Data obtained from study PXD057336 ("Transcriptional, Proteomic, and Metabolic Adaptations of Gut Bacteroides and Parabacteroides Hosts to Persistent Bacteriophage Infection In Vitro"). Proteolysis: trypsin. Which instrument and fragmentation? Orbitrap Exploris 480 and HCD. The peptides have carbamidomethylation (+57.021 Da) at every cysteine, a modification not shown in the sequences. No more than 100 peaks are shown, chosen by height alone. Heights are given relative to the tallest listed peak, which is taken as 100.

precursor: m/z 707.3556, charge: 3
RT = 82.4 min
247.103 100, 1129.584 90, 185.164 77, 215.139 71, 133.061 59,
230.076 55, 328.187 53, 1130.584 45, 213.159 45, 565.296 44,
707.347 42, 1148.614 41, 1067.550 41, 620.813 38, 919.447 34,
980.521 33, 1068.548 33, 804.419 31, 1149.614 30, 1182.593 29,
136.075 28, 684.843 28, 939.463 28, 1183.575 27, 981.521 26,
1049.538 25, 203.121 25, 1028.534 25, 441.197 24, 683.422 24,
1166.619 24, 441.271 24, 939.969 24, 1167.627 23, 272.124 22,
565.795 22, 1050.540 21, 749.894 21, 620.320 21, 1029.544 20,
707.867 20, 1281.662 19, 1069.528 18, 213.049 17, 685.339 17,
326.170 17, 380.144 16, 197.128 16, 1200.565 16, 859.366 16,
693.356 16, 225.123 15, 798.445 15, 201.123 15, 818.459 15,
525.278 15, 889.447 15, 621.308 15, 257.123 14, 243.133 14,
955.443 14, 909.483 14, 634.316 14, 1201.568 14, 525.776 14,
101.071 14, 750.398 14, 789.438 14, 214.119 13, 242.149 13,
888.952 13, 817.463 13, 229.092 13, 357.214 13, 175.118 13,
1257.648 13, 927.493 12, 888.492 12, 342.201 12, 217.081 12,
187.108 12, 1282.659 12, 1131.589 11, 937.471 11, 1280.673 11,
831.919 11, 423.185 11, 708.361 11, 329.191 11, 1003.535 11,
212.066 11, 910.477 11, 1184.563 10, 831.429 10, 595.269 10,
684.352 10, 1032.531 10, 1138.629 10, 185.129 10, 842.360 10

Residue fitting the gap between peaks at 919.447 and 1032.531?
Measured gap 113.084 versus residue mass 113.084: a match to leucine or isoleucine (L/I).

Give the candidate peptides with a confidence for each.
ELTDYLQQPLDGLSDEKR 0.99

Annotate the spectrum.
- 101.07: imm. Q
- 136.08: imm. Y
- 175.12: y_1
- 215.14: a_2
- 225.12: b_2-H2O
- 243.13: b_2
- 326.17: b_3-H2O
- 380.14: internal TDY
- 441.20: b_4-H2O
- 565.30: y_10(2+)
- 565.80: y_10(2+) isotope
- 620.32: y_11-H2O(2+)
- 620.81: y_11-NH3(2+)
- 634.32: y_5
- 684.35: y_12-H2O(2+)
- 684.84: y_12-NH3(2+)
- 685.34: y_12-NH3(2+) isotope
- 693.36: y_12(2+)
- 749.89: y_13(2+)
- 750.40: y_13(2+) isotope
- 804.42: y_7
- 831.43: y_14(2+)
- 888.95: y_15(2+)
- 889.45: y_15(2+) isotope
- 919.45: y_8
- 939.46: y_16(2+)
- 939.97: y_16(2+) isotope
- 1032.53: y_9
- 1129.58: y_10
- 1130.58: y_10 isotope
- 1131.59: y_10 2nd isotope
- 1257.65: y_11
Apparently also in the isolation window: VLDLIAHM[Oxidation]ASVNN, charge 2, m/z 706.87; its peaks: y_1 133.06, b_2 213.16, y_2 247.10, b_3 328.19, b_4 441.27, b_8 909.48, b_9 980.52, b_10 1067.55, b_11 1166.62, y_11 1200.57, b_12 1280.67